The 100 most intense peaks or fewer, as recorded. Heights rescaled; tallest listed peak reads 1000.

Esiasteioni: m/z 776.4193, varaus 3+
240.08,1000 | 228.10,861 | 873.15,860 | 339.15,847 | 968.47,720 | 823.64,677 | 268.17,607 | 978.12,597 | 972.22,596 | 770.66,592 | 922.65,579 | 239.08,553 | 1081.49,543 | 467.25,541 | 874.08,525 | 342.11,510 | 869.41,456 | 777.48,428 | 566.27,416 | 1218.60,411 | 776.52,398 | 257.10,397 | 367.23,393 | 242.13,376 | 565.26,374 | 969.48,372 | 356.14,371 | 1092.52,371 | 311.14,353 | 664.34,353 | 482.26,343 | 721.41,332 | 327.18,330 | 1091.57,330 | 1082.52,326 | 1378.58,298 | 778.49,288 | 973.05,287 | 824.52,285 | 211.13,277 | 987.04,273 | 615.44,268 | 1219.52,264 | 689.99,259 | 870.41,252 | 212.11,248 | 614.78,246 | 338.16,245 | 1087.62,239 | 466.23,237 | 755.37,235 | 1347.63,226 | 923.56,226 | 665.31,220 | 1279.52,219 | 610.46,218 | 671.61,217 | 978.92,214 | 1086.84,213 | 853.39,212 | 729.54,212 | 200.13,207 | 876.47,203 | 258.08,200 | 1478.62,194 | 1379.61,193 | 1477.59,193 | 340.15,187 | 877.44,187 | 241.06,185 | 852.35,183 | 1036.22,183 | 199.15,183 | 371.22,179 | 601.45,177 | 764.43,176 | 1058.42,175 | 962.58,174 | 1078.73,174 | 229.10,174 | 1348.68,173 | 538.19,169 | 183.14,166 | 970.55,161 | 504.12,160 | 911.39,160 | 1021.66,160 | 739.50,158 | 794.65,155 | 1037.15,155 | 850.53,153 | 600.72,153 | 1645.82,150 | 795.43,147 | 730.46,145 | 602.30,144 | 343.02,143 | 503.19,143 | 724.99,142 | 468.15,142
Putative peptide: QQVQVVGLQEHLVNSADDVIK(+8) (prob. 0.99)
Monoisotopic mass: 2326.2372 Da; Matched intensity: 46%; Cleavages seen: 15 of 20; Species: Homo sapiens; Measured neutral mass: 2326.236 Da; Residues whose order the peaks leave open: L8-Q9, S15-D17, I20-K21
Assigned peaks: [(239.08, "b2-H2O"), (240.08, "b2-NH3"), (257.10, "b2"), (268.17, "y2"), (338.16, "b3-H2O"), (339.15, "b3-NH3"), (356.14, "b3"), (367.23, "y3"), (466.23, "b4-H2O"), (482.26, "y4"), (565.26, "b5-H2O"), (566.27, "b5-NH3"), (614.78, "b11-H2O++"), (664.34, "b6-H2O"), (739.50, "b7"), (755.37, "y7"), (770.66, "precursor-H2O+++"), (823.64, "y15++"), (852.35, "b8 or y8-NH3"), (869.41, "y8"), (870.41, "y8 isotope"), (873.15, "y16++"), (922.65, "y17++"), (962.58, "b9-H2O"), (968.47, "y9"), (969.48, "y9 isotope"), (1021.66, "b19-H2O++"), (1036.22, "y19++"), (1081.49, "y10"), (1082.52, "y10 isotope"), (1218.60, "y11"), (1219.52, "y11 isotope"), (1347.63, "y12"), (1348.68, "y12 isotope"), (1645.82, "y15")]

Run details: This one is from Homo sapiens. For these measurements the instrument was Orbitrap Fusion. MS2 resolution: low (0.5 m/z tolerance).